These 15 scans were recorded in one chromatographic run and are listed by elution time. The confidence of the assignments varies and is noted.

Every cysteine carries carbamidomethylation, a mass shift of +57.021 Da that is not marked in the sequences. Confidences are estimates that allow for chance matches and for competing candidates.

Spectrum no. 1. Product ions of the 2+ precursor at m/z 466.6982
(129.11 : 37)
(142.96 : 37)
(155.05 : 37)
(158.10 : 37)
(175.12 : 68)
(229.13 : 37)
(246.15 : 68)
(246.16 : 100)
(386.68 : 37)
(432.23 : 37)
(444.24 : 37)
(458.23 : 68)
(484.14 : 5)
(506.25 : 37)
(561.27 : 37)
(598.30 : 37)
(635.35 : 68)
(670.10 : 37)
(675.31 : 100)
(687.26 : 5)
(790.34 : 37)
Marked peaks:
y1-NH3 158.10
y1 175.12
y2-NH3 229.13
y2 246.16
y7++ 386.68
y4 432.23
b4-NH3 484.14
y5 561.27
y6 675.31
b6 687.26
Possible identities:
- CPNEADAR | 98%
Monoisotopic mass: 931.3818 Da
Explained intensity: 48%
Residues the ladder does not order: A5-D6

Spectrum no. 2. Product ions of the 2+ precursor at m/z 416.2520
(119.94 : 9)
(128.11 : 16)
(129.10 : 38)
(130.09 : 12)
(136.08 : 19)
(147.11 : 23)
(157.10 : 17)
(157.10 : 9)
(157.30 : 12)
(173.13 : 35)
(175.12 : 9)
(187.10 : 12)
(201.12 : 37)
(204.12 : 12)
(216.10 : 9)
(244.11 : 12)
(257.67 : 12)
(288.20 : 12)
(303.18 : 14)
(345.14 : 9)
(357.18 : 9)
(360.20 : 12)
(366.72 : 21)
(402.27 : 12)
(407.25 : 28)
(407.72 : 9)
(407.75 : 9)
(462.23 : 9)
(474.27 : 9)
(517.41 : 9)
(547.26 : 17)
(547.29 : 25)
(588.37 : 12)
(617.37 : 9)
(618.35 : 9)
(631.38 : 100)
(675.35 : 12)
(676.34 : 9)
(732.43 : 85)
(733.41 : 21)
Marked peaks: none
Possible identities: unknown

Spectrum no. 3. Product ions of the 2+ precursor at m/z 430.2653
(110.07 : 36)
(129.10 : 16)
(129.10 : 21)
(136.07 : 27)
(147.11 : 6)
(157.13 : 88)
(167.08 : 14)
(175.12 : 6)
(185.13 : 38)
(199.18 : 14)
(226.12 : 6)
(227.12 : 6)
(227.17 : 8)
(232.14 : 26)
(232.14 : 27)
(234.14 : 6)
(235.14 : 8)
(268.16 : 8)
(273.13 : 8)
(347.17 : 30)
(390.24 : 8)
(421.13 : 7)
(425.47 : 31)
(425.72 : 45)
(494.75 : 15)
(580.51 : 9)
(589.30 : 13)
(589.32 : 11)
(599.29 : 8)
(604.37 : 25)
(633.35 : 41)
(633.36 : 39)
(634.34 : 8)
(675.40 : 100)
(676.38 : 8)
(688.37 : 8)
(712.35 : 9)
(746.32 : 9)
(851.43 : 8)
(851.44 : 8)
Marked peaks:
y1-H2O 129.10
y1 147.11
a2 157.13
b2 185.13
y2 234.14
y4 390.24
y6 604.37
y7 675.40
Possible identities:
- AIATIVGSK | 85%
Monoisotopic mass: 858.5175 Da
Explained intensity: 35%
Residues the ladder does not order: A1-I2, T4-I5, V6-G7

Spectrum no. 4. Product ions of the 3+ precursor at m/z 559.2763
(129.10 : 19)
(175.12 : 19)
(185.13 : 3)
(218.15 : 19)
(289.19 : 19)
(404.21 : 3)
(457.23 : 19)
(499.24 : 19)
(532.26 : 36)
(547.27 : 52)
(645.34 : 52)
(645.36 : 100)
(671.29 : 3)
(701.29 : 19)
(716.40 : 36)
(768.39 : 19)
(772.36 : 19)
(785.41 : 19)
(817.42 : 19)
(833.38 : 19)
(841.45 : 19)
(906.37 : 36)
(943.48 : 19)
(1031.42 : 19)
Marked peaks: none
Possible identities: unknown

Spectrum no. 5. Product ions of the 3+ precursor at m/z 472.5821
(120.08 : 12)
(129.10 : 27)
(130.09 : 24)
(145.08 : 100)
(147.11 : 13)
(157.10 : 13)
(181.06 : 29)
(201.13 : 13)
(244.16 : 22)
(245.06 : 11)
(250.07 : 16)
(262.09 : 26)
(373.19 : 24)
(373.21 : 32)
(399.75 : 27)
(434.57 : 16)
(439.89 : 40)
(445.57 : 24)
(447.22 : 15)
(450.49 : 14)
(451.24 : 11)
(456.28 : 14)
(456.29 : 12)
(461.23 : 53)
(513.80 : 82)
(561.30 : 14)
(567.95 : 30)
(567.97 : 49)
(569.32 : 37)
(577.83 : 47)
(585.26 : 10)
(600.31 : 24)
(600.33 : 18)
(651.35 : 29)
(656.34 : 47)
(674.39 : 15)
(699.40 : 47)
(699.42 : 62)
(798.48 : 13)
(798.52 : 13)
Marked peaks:
y1-H2O 129.10
y1-NH3 130.09
y1 147.11
y2 244.16
b2-NH3 245.06
b2 262.09
y7++ 399.75
y11+++ 434.57
p-CH4SO+++ 451.24
y8++ 456.29
y9++ 513.80
y10-NH3++ 569.32
y10++ 577.83
y11++ 651.35
y6 699.42
y7 798.48
Possible identities:
- NM[+15.9949]QDIVGERLPK | 98%
Monoisotopic mass: 1414.7238 Da
Explained intensity: 41%
Residues the ladder does not order: G7-L10

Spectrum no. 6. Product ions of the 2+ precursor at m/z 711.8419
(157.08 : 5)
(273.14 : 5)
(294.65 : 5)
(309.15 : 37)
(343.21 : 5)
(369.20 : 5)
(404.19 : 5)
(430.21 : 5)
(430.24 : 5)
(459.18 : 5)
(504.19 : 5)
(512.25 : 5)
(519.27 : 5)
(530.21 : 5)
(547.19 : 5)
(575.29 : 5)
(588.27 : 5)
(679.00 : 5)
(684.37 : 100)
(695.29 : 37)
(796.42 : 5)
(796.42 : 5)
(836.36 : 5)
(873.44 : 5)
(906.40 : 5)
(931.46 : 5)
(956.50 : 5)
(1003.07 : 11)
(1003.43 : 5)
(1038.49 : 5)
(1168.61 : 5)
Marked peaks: none
Possible identities: no peptide assigned

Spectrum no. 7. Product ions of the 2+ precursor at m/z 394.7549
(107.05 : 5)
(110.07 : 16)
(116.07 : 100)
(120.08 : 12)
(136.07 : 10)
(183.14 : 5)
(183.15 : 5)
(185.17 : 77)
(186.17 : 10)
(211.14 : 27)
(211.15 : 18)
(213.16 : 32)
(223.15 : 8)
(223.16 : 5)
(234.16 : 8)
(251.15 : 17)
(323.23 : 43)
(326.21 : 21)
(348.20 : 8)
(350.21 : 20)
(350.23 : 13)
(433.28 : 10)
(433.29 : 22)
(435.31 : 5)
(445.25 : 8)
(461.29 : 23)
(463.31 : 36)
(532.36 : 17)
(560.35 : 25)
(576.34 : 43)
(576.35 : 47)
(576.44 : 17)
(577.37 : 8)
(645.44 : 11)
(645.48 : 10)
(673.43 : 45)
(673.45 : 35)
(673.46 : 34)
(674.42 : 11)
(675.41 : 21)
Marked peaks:
imm. H 110.07
y1 116.07
a2 185.17
a2 isotope 186.17
y2-H2O 211.14
b2 213.16
b4-H2O++ 223.15
int. IH 251.15
y3 326.21
int. IHP 348.20
int. VIH 350.21
a4 435.31
y4-H2O 445.25
int. IHPI 461.29
b4 463.31
a5 532.36
b5 560.35
y5 576.35
a6 645.44
b6 673.43
y6 675.41
Possible identities:
- IVIHPIP | 85%
Monoisotopic mass: 787.4956 Da
Explained intensity: 65%
Residues the ladder does not order: I3-H4

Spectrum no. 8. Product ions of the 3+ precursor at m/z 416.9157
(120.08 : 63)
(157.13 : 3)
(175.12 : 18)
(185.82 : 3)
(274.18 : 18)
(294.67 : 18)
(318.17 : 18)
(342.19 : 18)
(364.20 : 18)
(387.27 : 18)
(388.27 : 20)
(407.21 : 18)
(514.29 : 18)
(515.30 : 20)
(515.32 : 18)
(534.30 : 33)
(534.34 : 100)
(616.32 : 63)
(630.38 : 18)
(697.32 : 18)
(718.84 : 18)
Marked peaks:
imm. F 120.08
y1 175.12
y2 274.18
y3 387.27
y4 534.34
b6 616.32
Possible identities:
- TAKDSLVFLVR | 90%
Monoisotopic mass: 1247.7238 Da
Explained intensity: 52%
Residues the ladder does not order: T1-L6

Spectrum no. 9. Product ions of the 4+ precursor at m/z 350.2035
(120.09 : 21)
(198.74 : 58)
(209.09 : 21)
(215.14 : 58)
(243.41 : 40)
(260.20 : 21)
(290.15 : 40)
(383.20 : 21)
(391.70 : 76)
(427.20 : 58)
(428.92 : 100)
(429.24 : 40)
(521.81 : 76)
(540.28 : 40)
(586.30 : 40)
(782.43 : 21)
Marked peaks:
y2 290.15
y6-NH3++ 383.20
y3 427.20
y10+++ 428.92
y10+++ isotope 429.24
y8++ 521.81
y4 540.28
y9++ 586.30
y6 782.43
Possible identities:
- LLEFLNKIHDR | 98%
Monoisotopic mass: 1396.7827 Da
Explained intensity: 60%
Residues the ladder does not order: F4-L5, N6-K7, D10-R11

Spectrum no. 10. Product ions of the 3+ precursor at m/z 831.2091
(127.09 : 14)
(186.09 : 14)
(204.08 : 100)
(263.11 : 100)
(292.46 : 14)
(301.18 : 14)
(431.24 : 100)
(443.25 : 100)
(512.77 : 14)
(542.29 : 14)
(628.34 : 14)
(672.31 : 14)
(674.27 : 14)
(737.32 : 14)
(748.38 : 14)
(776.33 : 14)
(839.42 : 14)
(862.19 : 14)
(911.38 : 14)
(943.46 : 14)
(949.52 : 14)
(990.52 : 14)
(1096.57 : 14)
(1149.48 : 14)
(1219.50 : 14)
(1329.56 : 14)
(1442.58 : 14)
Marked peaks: none
Possible identities: not identified

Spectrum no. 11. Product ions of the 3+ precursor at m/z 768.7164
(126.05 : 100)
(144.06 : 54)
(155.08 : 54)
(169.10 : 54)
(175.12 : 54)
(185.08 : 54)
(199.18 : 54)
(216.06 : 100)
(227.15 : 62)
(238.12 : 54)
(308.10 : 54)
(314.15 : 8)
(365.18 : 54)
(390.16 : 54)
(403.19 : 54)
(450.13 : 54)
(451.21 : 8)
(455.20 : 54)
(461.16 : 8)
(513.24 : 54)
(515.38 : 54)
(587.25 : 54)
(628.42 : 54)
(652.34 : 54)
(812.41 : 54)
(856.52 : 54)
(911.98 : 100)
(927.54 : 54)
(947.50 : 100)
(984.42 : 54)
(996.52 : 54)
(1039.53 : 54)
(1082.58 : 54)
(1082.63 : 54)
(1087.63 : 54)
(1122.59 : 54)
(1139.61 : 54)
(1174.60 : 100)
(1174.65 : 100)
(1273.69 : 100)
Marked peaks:
y1 175.12
b5-H2O 513.24
y6 628.42
y8 856.52
y9 927.54
y11 1174.65
y12 1273.69
Possible identities:
- SQVESSCPGVVSCADILAVVAR | 90%
Monoisotopic mass: 2303.1250 Da
Explained intensity: 20%
Residues the ladder does not order: S1-V10, S12-C13, D15-I16, L17-A21

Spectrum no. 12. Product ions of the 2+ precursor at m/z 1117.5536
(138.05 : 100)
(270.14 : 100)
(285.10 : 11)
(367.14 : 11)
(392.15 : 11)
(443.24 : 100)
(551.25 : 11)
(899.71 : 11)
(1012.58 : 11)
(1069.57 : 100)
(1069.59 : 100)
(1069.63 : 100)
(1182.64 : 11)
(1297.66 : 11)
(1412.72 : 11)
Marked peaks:
y10 1012.58
y11 1069.59
y12 1182.64
y14 1412.72
Possible identities:
- YSVTANWDDIGLPAGTVVEAR | 60%

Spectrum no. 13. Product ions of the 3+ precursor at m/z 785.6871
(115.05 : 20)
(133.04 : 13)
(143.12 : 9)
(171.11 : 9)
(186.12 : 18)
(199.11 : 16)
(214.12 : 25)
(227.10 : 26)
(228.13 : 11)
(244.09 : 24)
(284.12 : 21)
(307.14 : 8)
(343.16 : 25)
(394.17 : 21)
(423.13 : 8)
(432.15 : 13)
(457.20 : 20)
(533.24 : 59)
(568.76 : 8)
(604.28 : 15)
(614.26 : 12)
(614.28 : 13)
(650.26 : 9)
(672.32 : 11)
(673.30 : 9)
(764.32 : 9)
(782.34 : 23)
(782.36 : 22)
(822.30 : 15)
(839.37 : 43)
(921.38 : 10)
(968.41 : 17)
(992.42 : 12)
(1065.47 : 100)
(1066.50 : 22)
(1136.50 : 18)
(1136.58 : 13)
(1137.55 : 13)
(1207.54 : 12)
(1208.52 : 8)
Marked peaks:
imm. C(cam) 133.04
a2 143.12
b2 171.11
y2 307.14
int. VQD 343.16
y3 394.17
int. DFC 423.13
y5 614.26
y7-H2O 764.32
y7 782.34
y8 839.37
Possible identities:
- AVQDFCVADLTAPQGPAGYSCK | 90%
Monoisotopic mass: 2354.0671 Da
Explained intensity: 24%
Residues the ladder does not order: A1-V2, Q3-Q14, P16-A17, G18-Y19, C21-K22

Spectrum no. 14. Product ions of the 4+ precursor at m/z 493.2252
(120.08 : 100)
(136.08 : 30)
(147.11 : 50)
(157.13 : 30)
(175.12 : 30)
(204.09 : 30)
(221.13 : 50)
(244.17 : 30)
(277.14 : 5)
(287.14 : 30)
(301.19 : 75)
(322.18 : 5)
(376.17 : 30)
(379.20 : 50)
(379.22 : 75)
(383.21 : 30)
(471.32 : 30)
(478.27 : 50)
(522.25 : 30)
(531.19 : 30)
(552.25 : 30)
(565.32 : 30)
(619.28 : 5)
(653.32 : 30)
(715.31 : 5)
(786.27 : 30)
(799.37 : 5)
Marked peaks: none
Possible identities: unidentified

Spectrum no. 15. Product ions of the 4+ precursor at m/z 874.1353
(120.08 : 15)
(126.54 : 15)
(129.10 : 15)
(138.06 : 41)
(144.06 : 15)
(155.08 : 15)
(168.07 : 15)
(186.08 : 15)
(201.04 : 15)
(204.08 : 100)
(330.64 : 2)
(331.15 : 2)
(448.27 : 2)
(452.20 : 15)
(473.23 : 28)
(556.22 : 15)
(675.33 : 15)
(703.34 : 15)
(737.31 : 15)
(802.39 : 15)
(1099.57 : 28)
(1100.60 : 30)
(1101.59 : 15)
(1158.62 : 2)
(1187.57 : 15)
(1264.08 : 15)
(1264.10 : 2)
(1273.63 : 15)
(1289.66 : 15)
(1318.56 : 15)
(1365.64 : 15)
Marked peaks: none
Possible identities: not identified

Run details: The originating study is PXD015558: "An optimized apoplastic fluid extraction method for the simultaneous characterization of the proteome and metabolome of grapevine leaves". The sample is from Vitis vinifera. Sample conditions: material: leaf apoplastic fluid; extract: apoplastic proteins, methanol/ammonium acetate precipitated, in-gel trypsin digest. The proteins underwent trypsin digestion. Acquisition was done on TripleTOF 6600.